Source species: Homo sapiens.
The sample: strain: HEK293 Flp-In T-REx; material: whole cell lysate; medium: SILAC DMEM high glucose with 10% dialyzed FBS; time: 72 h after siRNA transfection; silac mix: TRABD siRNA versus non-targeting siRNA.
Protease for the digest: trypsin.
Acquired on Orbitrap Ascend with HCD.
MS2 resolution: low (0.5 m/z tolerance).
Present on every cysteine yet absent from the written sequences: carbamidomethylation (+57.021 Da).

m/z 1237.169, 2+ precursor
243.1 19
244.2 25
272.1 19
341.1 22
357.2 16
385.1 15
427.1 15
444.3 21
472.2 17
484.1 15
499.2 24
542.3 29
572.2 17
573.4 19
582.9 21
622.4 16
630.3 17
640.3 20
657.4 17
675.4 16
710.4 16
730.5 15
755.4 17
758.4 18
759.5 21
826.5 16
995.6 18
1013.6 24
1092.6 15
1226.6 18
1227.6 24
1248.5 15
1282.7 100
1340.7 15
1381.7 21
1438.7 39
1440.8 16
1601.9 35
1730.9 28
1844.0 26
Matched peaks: b(3)-18 341.1; y(3)-18 385.1; a(4) 444.3; b(4) 472.2; y(5) 573.4; b(6) 630.3; y(7) 759.5; b(10) 1092.6; y(12) 1282.7; y(13) 1381.7; y(14) 1438.7; y(15) 1601.9; y(16) 1730.9; y(17) 1844.0
Best candidate: WTAISALEYGVPVTLIGEAVFAR(+10)
Reliability: highly likely, 90%
Other candidates: none
Modifications: a heavy SILAC label on R23 | Elemental formula: C110[13C]6H179N23[15N]4O32 | Monoisotopic mass: 2472.3292 Da | Matched intensity: 45% | Backbone bonds with an ion: 9 of 22 | Neutral mass: 2472.323 Da